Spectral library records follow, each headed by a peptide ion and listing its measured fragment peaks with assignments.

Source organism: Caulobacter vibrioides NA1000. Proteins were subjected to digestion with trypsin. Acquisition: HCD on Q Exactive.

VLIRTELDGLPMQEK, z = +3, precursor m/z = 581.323
120.081=206 129.102=286(y1-H2O) 130.086=83(y1-NH3) 136.061=188 136.075=171 143.117=68(internal-GL-CO) 147.113=107(y1) 152.057=125 157.096=73 159.091=170
171.112=55(internal-GL) 175.119=136 185.164=301(a2) 197.127=75 200.138=73 201.123=74 211.143=70(internal-LP) 213.159=136(b2) 276.160=71 316.656=401(y5++)
357.158=118(internal-PMQ) 386.205=100(y3-H2O) 387.184=119(y3-NH3) 404.213=74(y3) 407.100=90 421.224=229 428.036=58 446.273=86 486.201=100(internal-PMQE) 534.230=59
535.252=185(y4) 575.311=70(precursor-H2O+++) 632.305=1000(y5) 637.345=154 672.863=276 710.364=141 712.440=165(b6) 715.366=81 728.388=174 729.401=145
744.385=61 756.379=111 765.402=208(y13++) 785.412=106 787.415=65 795.381=67 802.410=78(y7) 808.395=127 822.438=63 825.513=61(b7)
841.445=205 849.379=59 866.453=60 867.373=122 868.395=55 891.415=70 898.500=92 899.483=56 917.434=75(y8) 940.545=147(b8)
997.566=774(b9) 1082.649=91(a10) 1110.651=115(b10) 1111.674=92
ID confidence: very high, 99%

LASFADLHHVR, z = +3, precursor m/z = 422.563
92.167=51 97.101=49 101.071=59 102.055=76 110.071=652(imm H) 111.117=645 112.087=49(imm R-NH3) 115.086=63 120.081=1000(imm F) 129.102=937
130.086=273 136.021=261 136.061=127 136.075=276 143.117=314 147.112=228 157.134=222(a2) 159.076=53 164.918=57 169.060=60
171.113=251 173.128=549 175.119=351(y1) 185.128=146(b2) 185.164=52 186.087=75 201.123=257 203.100=54 207.112=234 221.127=504
235.119=50 252.111=53 252.156=128 254.148=70(b3-H2O) 274.186=55(y2) 274.656=47(y4++) 288.028=130 288.133=60 289.036=314 358.196=320
363.217=48 386.229=182 411.246=130(y3) 424.237=75(y7++) 432.245=62 435.251=76 435.923=53 472.287=382 473.285=59 478.784=498
482.268=112 513.915=65 514.252=130 535.327=128 541.275=57(y9++) 571.354=163 578.843=202 661.385=48(y5) 672.403=267 743.434=59
776.412=71(y6) 847.451=67(y7) 937.494=48 1013.849=224
ID confidence: very high, 99%

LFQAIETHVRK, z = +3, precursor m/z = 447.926
101.071=131(imm Q) 102.055=51(imm E) 110.071=200(imm H) 111.117=153 120.081=1000(imm F) 129.066=52 129.102=263(y1-H2O) 130.086=62(y1-NH3) 136.062=155 136.075=73
147.112=82(y1) 149.023=67 154.097=48 155.081=64 157.133=184(internal-AI-CO) 165.102=131 167.055=110 169.061=51 172.108=83(internal-QA-CO) 175.119=84
182.092=86 185.128=65(internal-AI) 185.164=49 186.087=94 200.102=90(internal-QA) 223.063=105 225.042=59 233.164=675(a2) 235.119=91 259.107=46
261.159=108(b2) 276.134=173(internal-FQ) 303.213=63(y2) 313.187=44(internal-QAI) 320.698=93(y5++) 343.017=47 347.169=67(internal-FQA) 359.028=170 361.025=721 363.023=78
385.218=84(y6++) 402.282=86(y3) 428.036=50 431.088=91 441.761=92(y7++) 468.256=102 468.751=85 477.279=220(y8++) 482.273=80 512.292=44
523.792=75 532.303=301(y9-H2O++) 532.798=555(y9-NH3++) 539.343=105(y4) 541.307=165(y9++) 597.324=60 614.844=137(y10++) 622.369=58 640.387=175(y5) 641.410=50
769.430=192(y6) 882.514=125(y7) 937.505=44 953.551=161(y8)
ID confidence: very high, 99%